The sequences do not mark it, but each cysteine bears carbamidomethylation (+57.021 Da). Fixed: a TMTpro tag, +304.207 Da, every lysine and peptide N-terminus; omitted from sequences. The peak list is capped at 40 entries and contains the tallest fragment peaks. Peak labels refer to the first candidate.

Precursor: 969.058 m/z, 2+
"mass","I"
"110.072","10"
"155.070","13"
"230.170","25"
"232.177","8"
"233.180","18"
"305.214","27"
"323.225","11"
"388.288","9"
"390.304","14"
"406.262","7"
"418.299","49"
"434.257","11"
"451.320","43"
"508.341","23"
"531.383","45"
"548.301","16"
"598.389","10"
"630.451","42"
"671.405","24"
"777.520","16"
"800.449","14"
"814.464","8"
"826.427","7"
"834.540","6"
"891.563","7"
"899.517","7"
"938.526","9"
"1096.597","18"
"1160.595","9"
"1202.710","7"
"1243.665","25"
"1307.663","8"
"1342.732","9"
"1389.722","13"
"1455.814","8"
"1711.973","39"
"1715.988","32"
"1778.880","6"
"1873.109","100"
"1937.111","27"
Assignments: 451.320 = y1 | 508.341 = y2 | 671.405 = y3 | 800.449 = y4 | 899.517 = y5 | 1160.595 = y8 | 1307.663 = y9 | 418.299 = b1 | 531.383 = b2 | 630.451 = b3 | 777.520 = b4 | 834.540 = b5 | 891.563 = b6 | 1096.597 = y8-CH4SO | 1243.665 = y9-CH4SO | 1342.732 = y10-CH4SO | 1455.814 = y11-CH4SO | 1202.710 = b9-CH4SO | 390.304 = a1 | 1937.111 = parent | 305.214 = whole tag
Putative peptide: LLVFGGM(+15.99)VEYGK
How sure: 0.99
Share of listed intensity explained: 55%
Bonds covered: 11 of 11
Protein match: Host cell factor 1 (HCFC1, A0A9F2KUU1)
Residues: 101-112
Taxon: Python bivittatus
Stretches of unproven order: none

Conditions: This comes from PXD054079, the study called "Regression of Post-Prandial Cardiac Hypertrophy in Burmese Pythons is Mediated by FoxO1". Organism of origin: Python bivittatus. The sample: material: heart ventricle tissue; mixed: pooled feeding timepoints (TMT multiplex). Digest: trypsin. Spectrometer: Q Exactive HF-X. Multiply charged fragments may be listed at their singly charged m/z, since the data were charge-deconvoluted.